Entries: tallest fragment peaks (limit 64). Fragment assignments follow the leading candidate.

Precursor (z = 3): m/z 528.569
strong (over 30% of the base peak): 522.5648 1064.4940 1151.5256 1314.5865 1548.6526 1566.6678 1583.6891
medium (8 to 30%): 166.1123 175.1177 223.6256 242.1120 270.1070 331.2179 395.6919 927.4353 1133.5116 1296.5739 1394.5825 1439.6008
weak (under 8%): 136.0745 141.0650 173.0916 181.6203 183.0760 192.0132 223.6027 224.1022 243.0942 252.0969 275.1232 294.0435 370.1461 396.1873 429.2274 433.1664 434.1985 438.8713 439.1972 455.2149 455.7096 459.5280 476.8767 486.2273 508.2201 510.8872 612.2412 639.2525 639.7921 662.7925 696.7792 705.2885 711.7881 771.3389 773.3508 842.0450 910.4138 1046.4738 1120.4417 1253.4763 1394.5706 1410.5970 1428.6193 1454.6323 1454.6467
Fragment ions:
* 175.1177 = y1 +R
* 331.2179 = y2 +R
* 166.1123 = y2++
* 223.6256 = y3++ +D
* 395.6919 = y6++ +TQD
* 927.4353 = y7 +H
* 1064.4940 = y8 +H
* 1151.5256 = y9 +S
* 1314.5865 = y10 +Y
* 1428.6193 = y11 +N
* 270.1070 = b2 +[Delta:H(2)C(2)]-EN
* 433.1664 = b3 +Y
* 1253.4763 = b10
* 705.2885 = b11++ +R
* 773.3508 = y6-NH3
* 910.4138 = y7-NH3
* 455.2149 = y7-H2O++
* 455.7096 = y7-NH3++
* 1046.4738 = y8-H2O
* 1133.5116 = y9-H2O
* 1296.5739 = y10-H2O
* 252.0969 = b2-H2O
* 639.2525 = b5-H2O
* 1120.4417 = b9-H2O
* 696.7792 = b11-NH3++
* 242.1120 = a2
* 522.5648 = precursor-H2O+++
* 1583.6891 = precursor
* 275.1232 = HH internal
* 136.0745 = imm Y
Putative IDs: {"[Delta:H(2)C(2)]-ENYSHHTQDDRR": "fairly high, 90%"}
Modifications: an acetaldehyde adduct on the N-terminus | Theoretical neutral mass: 1582.6873 Da | Matched intensity: 69% | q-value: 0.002 | Protein match: TATA-binding protein-associated factor 2N (TAF15, Q92804) | Location: 154-165 | Order taken from the database: T7-D9

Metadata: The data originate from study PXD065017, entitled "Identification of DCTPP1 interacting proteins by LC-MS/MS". The origin of the sample is Homo sapiens. Conditions of this sample: strain: HTR-8/SVneo; material: cell lysate; treatment: anti-HA immunoprecipitation; extract: anti-HA immunoprecipitate, in-gel tryptic digest. The proteins were cleaved with trypsin. The instrument used was Orbitrap Eclipse. Fragment m/z values are singly charged equivalents where a charge could be assigned, and as recorded otherwise.